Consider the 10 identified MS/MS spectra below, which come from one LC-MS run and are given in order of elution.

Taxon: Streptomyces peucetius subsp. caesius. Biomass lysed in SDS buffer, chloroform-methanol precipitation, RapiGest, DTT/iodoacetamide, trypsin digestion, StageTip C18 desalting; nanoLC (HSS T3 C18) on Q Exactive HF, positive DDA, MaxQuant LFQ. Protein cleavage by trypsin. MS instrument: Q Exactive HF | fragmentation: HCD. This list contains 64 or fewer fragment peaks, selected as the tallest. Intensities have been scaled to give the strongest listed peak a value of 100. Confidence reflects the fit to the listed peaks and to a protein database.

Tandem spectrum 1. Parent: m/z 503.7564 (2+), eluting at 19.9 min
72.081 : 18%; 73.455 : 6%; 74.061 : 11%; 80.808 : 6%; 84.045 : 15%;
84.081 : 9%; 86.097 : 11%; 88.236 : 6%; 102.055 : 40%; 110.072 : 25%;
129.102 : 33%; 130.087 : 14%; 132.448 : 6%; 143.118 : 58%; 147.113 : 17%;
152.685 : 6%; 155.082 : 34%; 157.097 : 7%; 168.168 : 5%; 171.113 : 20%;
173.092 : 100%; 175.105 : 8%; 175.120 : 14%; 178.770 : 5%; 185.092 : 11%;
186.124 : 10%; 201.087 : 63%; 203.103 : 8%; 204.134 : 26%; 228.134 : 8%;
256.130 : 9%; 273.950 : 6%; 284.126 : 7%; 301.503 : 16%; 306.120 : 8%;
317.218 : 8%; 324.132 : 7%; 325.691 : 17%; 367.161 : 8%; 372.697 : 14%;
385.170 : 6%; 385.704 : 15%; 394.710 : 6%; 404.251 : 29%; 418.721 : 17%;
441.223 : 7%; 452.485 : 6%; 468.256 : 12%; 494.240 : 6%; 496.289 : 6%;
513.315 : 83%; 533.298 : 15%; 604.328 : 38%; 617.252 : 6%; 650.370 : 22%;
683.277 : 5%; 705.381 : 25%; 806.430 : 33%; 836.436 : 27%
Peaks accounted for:
| m/z | ion |
|---|---|
| 147.113 | y1 +K |
| 204.134 | y2 +G |
| 317.218 | y3 +L |
| 404.251 | y4 +S |
| 533.298 | y5 +E |
| 604.328 | y6 +A |
| 705.381 | y7 +T |
| 806.430 | y8 +T |
| 201.087 | b2 +AE |
| 129.102 | y1-H2O |
| 130.087 | y1-NH3 |
| 186.124 | y2-H2O |
| 394.710 | y8-H2O++ |
| 284.126 | b3-H2O |
| 385.170 | b4-H2O |
| 173.092 | a2 |
| 74.061 | immonium T |
| 84.045 | immonium E-H2O |
| 84.081 | immonium K-NH3 |
| 86.097 | immonium L/I |
| 102.055 | immonium E |
Best candidate: AETTAESLGK (confidence 99%)
Molecular formula: C41H71N11O18 | Error: +0.4 ppm | Bond coverage: 8 of 9

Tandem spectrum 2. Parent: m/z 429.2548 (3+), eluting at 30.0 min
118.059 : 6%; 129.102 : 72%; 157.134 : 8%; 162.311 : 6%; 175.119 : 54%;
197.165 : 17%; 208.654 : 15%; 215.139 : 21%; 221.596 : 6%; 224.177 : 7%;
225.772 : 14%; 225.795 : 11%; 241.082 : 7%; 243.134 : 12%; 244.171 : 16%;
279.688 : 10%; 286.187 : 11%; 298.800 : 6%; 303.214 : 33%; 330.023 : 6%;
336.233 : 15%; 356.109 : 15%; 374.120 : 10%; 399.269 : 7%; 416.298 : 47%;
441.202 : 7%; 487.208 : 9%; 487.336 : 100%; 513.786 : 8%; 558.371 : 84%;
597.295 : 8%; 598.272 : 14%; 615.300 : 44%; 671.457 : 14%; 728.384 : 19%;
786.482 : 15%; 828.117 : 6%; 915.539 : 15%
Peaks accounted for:
| m/z | ion |
|---|---|
| 175.119 | y1 +R |
| 303.214 | y2 +K |
| 416.298 | y3 +I |
| 208.654 | y3++ |
| 487.336 | y4 +A |
| 244.171 | y4++ |
| 558.371 | y5 +A |
| 279.688 | y5++ |
| 671.457 | y6 +L |
| 336.233 | y6++ |
| 786.482 | y7 +D |
| 615.300 | b5 |
| 728.384 | b6 +L |
| 286.187 | y2-NH3 |
| 399.269 | y3-NH3 |
| 513.786 | y9-H2O++ |
| 224.177 | b2-H2O |
| 597.295 | b5-H2O |
| 598.272 | b5-NH3 |
| 215.139 | int. LE-CO |
| 243.134 | int. LE |
| 356.109 | int. EED-H2O |
| 374.120 | int. EED |
| 487.208 | int. LEED |
Best candidate: KLEEDLAAIKR (confidence 99%)
Molecular formula: C56H100N16O18 | Error: +1.9 ppm | Bond coverage: 7 of 10

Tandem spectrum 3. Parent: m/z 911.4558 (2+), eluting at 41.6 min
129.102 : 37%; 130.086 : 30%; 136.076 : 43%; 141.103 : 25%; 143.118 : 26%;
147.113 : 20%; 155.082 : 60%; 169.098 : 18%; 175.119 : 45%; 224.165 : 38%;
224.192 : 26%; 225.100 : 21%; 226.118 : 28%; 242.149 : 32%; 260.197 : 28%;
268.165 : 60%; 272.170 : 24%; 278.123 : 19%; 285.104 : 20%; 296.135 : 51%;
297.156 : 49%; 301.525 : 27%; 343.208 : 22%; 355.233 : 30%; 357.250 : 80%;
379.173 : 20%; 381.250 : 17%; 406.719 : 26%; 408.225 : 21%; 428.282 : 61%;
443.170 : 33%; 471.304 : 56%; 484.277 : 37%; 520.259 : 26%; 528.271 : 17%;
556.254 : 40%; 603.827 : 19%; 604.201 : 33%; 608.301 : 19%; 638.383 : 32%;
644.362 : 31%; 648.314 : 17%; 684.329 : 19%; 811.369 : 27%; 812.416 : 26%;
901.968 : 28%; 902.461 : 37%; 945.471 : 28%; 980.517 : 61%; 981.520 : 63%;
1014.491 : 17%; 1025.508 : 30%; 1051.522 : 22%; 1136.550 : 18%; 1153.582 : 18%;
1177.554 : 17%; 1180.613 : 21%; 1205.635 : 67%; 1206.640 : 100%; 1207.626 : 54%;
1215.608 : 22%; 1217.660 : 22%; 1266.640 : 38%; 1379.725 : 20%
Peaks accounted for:
| m/z | ion |
|---|---|
| 147.113 | y1 +K |
| 520.259 | y4 +NC(+57.02)V |
| 648.314 | y5 +Q |
| 811.369 | y6 +Y |
| 1025.508 | y8 +TL |
| 1153.582 | y9 +Q |
| 1266.640 | y10 +L |
| 1379.725 | y11 +I |
| 296.135 | b3 +TGH |
| 443.170 | b4 +M(+15.99) |
| 556.254 | b5 +I |
| 129.102 | y1-H2O |
| 130.086 | y1-NH3 |
| 1136.550 | y9-NH3 |
| 278.123 | b3-H2O |
| 379.173 | b4-CH4SO |
| 902.461 | prec-H2O++ |
| 355.233 | int. ILQ |
| 136.076 | immonium Y |
Best candidate: TGHM(+15.99)ILQTLYQNC(+57.02)VK (confidence 99%)
Molecular formula: C78H128N22O24S2 | Error: +3.1 ppm | Bond coverage: 9 of 14

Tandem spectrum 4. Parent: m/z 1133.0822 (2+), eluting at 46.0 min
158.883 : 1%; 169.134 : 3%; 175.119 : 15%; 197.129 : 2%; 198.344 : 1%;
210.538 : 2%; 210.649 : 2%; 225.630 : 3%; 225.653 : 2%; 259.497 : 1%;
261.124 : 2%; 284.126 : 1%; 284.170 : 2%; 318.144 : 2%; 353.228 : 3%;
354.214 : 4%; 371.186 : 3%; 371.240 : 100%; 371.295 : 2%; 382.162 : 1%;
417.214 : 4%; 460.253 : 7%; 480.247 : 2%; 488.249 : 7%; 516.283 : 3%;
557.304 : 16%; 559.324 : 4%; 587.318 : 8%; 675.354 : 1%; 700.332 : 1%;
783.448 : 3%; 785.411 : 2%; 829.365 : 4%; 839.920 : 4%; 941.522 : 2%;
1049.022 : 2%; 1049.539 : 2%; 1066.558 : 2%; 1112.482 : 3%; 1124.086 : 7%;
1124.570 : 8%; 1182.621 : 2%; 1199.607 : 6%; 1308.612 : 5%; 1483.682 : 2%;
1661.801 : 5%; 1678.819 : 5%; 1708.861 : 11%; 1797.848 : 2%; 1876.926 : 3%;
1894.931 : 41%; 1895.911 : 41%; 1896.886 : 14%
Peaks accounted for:
| m/z | ion |
|---|---|
| 175.119 | y1 +R |
| 371.240 | y3 +PV |
| 557.304 | y5 +AD |
| 785.411 | y7 +LD |
| 941.522 | y8 +R |
| 1199.607 | y10 +EE |
| 1678.819 | y15 |
| 839.920 | y15++ |
| 1049.022 | y19++ |
| 488.249 | b5 |
| 587.318 | b6 +V |
| 783.448 | b8 +PV |
| 1066.558 | b11 +PAD |
| 1708.861 | b16 |
| 1894.931 | b18 +AD |
| 353.228 | y3-H2O |
| 354.214 | y3-NH3 |
| 1661.801 | y15-NH3 |
| 1876.926 | b18-H2O |
| 460.253 | a5 |
| 559.324 | a6 |
| 1124.086 | prec-H2O++ |
| 1124.570 | prec-NH3++ |
| 169.134 | int. VP-CO |
| 197.129 | int. VP |
| 261.124 | int. PY |
| 284.126 | int. PAD |
| 318.144 | int. PYG |
| 417.214 | int. PYGV |
| 480.247 | int. PVPAD |
| 516.283 | int. PYGVV |
Best candidate: APYGVVPVPADEERLDADPVR (confidence 99%)
Molecular formula: C100H157N27O33 | Error: +2.7 ppm | Bond coverage: 10 of 20

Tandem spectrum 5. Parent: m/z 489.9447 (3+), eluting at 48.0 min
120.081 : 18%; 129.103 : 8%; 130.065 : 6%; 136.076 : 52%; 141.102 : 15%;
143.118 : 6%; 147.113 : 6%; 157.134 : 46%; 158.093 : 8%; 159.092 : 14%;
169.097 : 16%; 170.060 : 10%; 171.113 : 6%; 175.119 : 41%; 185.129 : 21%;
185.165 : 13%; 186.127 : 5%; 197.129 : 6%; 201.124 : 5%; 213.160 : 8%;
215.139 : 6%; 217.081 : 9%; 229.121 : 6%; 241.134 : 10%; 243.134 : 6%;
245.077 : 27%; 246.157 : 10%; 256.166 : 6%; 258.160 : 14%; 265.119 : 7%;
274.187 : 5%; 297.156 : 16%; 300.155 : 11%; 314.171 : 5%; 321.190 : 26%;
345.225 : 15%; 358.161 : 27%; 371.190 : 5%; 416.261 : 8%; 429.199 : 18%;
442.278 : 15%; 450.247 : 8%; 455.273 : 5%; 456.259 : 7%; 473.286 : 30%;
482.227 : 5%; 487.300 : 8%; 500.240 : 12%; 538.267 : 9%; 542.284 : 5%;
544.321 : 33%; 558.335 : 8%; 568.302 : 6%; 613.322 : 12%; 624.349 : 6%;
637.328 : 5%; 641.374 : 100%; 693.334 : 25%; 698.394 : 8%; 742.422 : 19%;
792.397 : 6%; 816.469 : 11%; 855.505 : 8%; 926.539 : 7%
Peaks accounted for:
| m/z | ion |
|---|---|
| 175.119 | y1 +R |
| 246.157 | y2 +A |
| 345.225 | y3 +V |
| 473.286 | y4 +Q |
| 544.321 | y5 +A |
| 641.374 | y6 +P |
| 321.190 | y6++ |
| 742.422 | y7 +T |
| 855.505 | y8 +I |
| 926.539 | y9 +A |
| 185.129 | b2 +AL |
| 300.155 | b3 +D |
| 429.199 | b4 +E |
| 542.284 | b5 +L |
| 613.322 | b6 +A |
| 158.093 | y1-NH3 |
| 455.273 | y4-H2O |
| 456.259 | y4-NH3 |
| 624.349 | y6-NH3 |
| 157.134 | a2 |
| 141.102 | int. PA-CO |
| 143.118 | int. VA-CO |
| 169.097 | int. PA |
| 171.113 | int. VA |
| 197.129 | int. IT-H2O |
| 201.124 | int. LD-CO |
| 215.139 | int. IT |
| 217.081 | int. DE-CO |
| 229.121 | int. LD |
| 243.134 | int. EL |
| 245.077 | int. DE |
| 297.156 | int. PAQ |
| 314.171 | int. ELA |
| 358.161 | int. LDE |
Best candidate: ALDELAITPAQVAR (confidence 99%)
Molecular formula: C64H110N18O21 | Error: +2.0 ppm | Bond coverage: 12 of 13

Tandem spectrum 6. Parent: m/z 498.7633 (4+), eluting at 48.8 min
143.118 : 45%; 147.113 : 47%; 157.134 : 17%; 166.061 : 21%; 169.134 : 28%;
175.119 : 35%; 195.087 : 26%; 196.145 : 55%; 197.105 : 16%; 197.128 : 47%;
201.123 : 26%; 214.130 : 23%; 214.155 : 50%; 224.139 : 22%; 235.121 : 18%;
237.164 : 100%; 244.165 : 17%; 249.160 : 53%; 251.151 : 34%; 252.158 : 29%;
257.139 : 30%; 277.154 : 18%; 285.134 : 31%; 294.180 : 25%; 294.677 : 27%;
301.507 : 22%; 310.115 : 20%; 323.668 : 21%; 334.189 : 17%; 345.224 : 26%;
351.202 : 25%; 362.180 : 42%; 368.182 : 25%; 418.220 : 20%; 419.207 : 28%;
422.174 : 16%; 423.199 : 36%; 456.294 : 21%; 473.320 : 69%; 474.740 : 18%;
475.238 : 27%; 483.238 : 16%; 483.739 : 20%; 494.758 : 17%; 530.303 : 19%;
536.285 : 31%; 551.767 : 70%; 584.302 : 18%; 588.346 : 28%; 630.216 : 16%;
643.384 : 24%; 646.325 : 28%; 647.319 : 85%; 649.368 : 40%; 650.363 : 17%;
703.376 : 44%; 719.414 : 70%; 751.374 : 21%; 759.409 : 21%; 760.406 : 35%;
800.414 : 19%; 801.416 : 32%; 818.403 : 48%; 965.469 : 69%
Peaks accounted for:
| m/z | ion |
|---|---|
| 147.113 | y1 +K |
| 473.320 | y4 +GRI |
| 237.164 | y4++ |
| 588.346 | y5 +D |
| 294.677 | y5++ |
| 703.376 | y6 +D |
| 818.403 | y7 +D |
| 965.469 | y8 +F |
| 483.238 | y8++ |
| 551.767 | y9++ +H |
| 368.182 | y9+++ |
| 584.302 | y15+++ |
| 456.294 | y4-NH3 |
| 224.139 | b2-H2O |
| 362.180 | b3-NH3 |
| 418.220 | b4-H2O |
| 419.207 | b4-NH3 |
| 646.325 | b6-H2O |
| 647.319 | b6-NH3 |
| 323.668 | b6-H2O++ |
| 759.409 | b7-H2O |
| 760.406 | b7-NH3 |
| 214.155 | a2 |
| 195.087 | int. HG |
| 214.130 | int. GR |
| 251.151 | int. IH |
| 257.139 | int. HF-CO |
| 285.134 | int. HF |
| 423.199 | int. HGID |
Best candidate: QIHGIDLLHFDDDGRIK (confidence 99%)
Molecular formula: C88H138N26O27 | Error: +0.8 ppm | Bond coverage: 8 of 16

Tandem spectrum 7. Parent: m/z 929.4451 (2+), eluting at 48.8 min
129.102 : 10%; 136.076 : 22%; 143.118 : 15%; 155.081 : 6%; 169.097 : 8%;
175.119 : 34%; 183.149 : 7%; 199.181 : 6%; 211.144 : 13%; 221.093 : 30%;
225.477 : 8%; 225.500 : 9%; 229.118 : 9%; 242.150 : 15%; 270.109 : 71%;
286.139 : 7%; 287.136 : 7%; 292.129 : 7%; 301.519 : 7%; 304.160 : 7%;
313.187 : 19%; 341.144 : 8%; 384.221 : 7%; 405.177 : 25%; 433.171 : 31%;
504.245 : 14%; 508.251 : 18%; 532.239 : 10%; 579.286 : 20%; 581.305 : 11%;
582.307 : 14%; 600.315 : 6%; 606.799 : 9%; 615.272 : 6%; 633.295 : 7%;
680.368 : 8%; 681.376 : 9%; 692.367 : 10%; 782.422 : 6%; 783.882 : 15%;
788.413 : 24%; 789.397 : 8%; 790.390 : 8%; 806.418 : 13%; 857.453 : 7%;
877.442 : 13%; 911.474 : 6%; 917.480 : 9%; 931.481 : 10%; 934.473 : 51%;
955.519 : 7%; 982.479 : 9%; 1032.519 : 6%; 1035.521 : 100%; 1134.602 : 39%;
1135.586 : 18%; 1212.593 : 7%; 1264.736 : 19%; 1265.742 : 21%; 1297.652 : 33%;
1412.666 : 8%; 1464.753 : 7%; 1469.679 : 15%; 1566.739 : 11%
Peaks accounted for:
| m/z | ion |
|---|---|
| 175.119 | y1 +R |
| 304.160 | y2 +E |
| 508.251 | y4 +GF |
| 579.286 | y5 +A |
| 692.367 | y6 +I |
| 806.418 | y7 +N |
| 877.442 | y8 +A |
| 934.473 | y9 +G |
| 1035.521 | y10 +T |
| 1134.602 | y11 +V |
| 1297.652 | y12 +Y |
| 1412.666 | y13 +D |
| 1469.679 | y14 +G |
| 1566.739 | y15 +P |
| 783.882 | y15++ |
| 221.093 | b2 +YG |
| 292.129 | b3 +A |
| 287.136 | y2-NH3 |
| 788.413 | y7-H2O |
| 789.397 | y7-NH3 |
| 155.081 | int. PG |
| 169.097 | int. AP |
| 242.150 | int. IAG |
| 270.109 | int. PGD |
| 341.144 | int. APGD |
| 405.177 | int. AGFE |
| 433.171 | int. PGDY |
| 532.239 | int. PGDYV |
| 136.076 | immonium Y |
Best candidate: YGAPGDYVTGANIAGFER (confidence 99%)
Molecular formula: C83H120N22O27 | Error: +3.4 ppm | Bond coverage: 15 of 17

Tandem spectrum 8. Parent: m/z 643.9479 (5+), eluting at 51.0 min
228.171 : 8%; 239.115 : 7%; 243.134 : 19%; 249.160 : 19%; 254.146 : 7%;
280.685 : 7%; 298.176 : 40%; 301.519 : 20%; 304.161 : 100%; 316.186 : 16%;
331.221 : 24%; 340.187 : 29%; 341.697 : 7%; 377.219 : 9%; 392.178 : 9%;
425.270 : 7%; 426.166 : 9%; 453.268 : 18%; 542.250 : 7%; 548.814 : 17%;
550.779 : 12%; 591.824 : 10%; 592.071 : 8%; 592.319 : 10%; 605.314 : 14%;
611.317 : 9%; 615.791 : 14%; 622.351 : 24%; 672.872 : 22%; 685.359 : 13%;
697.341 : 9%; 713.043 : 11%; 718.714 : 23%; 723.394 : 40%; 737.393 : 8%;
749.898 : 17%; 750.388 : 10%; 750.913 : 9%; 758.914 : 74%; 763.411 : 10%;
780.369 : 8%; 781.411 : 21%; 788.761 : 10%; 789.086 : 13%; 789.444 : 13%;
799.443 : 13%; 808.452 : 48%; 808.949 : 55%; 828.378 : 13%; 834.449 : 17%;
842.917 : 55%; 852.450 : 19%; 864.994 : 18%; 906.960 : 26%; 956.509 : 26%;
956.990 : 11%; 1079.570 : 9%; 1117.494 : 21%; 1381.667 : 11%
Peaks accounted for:
| m/z | ion |
|---|---|
| 304.161 | y2 +ER |
| 550.779 | y9++ |
| 685.359 | y12++ +GVL |
| 749.898 | y13++ +E |
| 842.917 | y15++ +GE |
| 906.960 | y16++ +K |
| 956.509 | y17++ +V |
| 718.714 | y19+++ +EI |
| 788.761 | y21+++ +PI |
| 611.317 | b6 |
| 781.411 | b8 +VA |
| 852.450 | b9 +A |
| 254.146 | b3-H2O |
| 763.411 | b8-H2O |
| 834.449 | b9-H2O |
| 298.176 | int. TLT-H2O |
| 316.186 | int. TLT |
| 340.187 | int. PIE |
| 453.268 | int. PIEI |
Best candidate: GTLTHTVAAPIEIVKGEEGVLNVTRPNDER (confidence 90%)
Molecular formula: C138H231N41O47 | Error: +2.6 ppm | Bond coverage: 11 of 29

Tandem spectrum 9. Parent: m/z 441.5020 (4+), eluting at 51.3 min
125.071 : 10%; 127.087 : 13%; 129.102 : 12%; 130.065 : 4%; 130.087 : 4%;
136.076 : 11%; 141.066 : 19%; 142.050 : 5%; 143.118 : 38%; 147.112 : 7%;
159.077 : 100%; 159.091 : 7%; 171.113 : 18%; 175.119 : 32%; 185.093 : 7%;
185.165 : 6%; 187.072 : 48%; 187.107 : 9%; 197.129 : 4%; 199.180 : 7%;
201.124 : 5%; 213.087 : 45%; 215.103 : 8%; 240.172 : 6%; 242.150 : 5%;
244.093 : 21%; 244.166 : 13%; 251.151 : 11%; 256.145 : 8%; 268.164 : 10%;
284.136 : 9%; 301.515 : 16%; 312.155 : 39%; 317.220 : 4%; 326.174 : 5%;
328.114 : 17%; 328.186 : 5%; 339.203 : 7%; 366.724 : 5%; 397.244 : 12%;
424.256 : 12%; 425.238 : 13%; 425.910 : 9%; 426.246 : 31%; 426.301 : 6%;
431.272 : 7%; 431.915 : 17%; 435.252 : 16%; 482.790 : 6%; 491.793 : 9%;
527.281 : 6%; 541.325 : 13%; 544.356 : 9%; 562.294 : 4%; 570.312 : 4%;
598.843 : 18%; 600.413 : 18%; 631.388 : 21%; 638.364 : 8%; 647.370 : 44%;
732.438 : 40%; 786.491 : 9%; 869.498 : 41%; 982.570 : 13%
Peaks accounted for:
| m/z | ion |
|---|---|
| 175.119 | y1 +R |
| 431.272 | y3 +QK |
| 544.356 | y4 +L |
| 631.388 | y5 +S |
| 732.438 | y6 +T |
| 366.724 | y6++ |
| 869.498 | y7 +H |
| 435.252 | y7++ |
| 982.570 | y8 +L |
| 491.793 | y8++ |
| 541.325 | y9++ +V |
| 598.843 | y10++ +D |
| 647.370 | y11++ +P |
| 431.915 | y11+++ |
| 187.072 | b2 +DA |
| 244.093 | b3 +G |
| 426.246 | y7-H2O++ |
| 482.790 | y8-H2O++ |
| 638.364 | y11-H2O++ |
| 159.077 | a2 |
| 143.118 | int. GL-CO |
| 171.113 | int. GL |
| 185.093 | int. PD-CO |
| 187.107 | int. DV-CO |
| 201.124 | int. SL |
| 213.087 | int. PD |
| 215.103 | int. DV |
| 242.150 | int. LQ |
| 251.151 | int. LH |
| 312.155 | int. PDV |
| 326.174 | int. LPD |
| 328.186 | int. DVL |
| 425.238 | int. LPDV |
Best candidate: DAGLLPDVLHTSLQKR (confidence 99%)
Molecular formula: C77H131N23O24 | Error: +2.9 ppm | Bond coverage: 12 of 15

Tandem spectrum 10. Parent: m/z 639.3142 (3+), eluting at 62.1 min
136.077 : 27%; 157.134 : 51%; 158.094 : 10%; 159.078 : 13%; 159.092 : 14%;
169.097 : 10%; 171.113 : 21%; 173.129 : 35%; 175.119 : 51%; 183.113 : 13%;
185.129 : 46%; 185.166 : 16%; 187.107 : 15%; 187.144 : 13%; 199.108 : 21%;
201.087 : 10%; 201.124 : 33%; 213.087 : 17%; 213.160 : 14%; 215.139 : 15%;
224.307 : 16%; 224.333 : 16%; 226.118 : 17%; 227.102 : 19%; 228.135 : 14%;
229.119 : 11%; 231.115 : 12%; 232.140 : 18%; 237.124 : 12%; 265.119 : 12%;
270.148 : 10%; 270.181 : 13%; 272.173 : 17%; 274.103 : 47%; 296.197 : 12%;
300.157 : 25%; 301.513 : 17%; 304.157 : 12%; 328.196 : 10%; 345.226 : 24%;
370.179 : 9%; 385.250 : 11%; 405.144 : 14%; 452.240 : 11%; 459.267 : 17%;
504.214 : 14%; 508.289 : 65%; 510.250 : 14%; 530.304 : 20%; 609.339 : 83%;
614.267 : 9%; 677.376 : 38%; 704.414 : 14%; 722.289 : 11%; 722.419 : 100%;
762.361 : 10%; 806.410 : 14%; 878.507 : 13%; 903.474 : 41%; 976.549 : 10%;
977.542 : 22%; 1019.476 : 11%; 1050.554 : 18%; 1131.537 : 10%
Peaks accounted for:
| m/z | ion |
|---|---|
| 175.119 | y1 +R |
| 232.140 | y2 +G |
| 345.226 | y3 +L |
| 508.289 | y4 +Y |
| 609.339 | y5 +T |
| 722.419 | y6 +L |
| 878.507 | y8 +GV |
| 1050.554 | y10 +GD |
| 159.078 | b2 +TG |
| 274.103 | b3 +D |
| 405.144 | b4 +M |
| 504.214 | b5 +V |
| 158.094 | y1-NH3 |
| 328.196 | y3-NH3 |
| 704.414 | y6-H2O |
| 614.267 | b6-H2O |
| 270.181 | int. GVL |
| 136.077 | immonium Y |
Best candidate: TGDMVQFSGDGVLTYLGR (confidence 99%)
Molecular formula: C83H130N22O28S | Error: +3.2 ppm | Bond coverage: 12 of 17
Probable co-eluting peptide: TVIDALADVDPEFAGQVR, 3+, precursor 639.33. Ions: b2 201.124, y4 459.267, y5 530.304, y6 677.376, y7 806.410, y8 903.474